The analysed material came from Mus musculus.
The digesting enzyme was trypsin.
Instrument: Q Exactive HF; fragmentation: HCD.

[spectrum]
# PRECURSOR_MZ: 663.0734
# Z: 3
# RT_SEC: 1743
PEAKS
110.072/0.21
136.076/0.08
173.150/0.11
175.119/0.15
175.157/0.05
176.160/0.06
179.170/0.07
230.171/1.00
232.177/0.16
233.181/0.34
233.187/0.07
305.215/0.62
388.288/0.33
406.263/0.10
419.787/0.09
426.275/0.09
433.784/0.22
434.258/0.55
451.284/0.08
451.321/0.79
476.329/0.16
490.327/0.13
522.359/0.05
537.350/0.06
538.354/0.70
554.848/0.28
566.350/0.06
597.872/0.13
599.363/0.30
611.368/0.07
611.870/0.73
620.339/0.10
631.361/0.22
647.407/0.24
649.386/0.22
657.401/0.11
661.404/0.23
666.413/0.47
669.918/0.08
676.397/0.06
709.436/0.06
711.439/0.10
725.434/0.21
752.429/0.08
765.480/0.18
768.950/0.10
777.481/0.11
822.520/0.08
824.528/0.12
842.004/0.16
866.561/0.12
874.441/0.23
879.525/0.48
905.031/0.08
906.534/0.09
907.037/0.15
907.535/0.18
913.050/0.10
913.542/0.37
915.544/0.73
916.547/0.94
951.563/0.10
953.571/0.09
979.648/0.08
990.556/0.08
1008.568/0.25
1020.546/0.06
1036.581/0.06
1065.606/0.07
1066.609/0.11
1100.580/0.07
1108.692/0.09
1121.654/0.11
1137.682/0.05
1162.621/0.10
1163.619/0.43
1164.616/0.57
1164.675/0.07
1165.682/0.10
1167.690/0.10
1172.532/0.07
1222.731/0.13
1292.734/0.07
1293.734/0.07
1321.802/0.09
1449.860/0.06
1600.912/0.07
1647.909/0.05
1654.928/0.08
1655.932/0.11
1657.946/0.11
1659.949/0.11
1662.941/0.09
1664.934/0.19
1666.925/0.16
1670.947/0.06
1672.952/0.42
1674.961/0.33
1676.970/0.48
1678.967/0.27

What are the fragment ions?
305.22 whole tag, 406.26 a1, 433.78 b2++, 434.26 b1, 451.32 y1, 490.33 b3++, 538.35 y2, 554.85 b4++, 611.87 b5++, 649.39 y3-NH3, 657.40 prec-NH3+++, 661.40 b6++, 666.41 y3, 725.43 b7++, 765.48 y4, 768.95 b8++, 777.48 y8++, 866.56 b2, 879.53 y5, 979.65 b3, 990.56 y6-H2O, 1008.57 y6, 1108.69 b4, 1121.65 y7, 1222.73 b5, 1321.80 b6, 1449.86 b7

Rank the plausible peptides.
[TMTpro]-EK[TMTpro]IENVQSK[TMTpro]
ID confidence: almost certain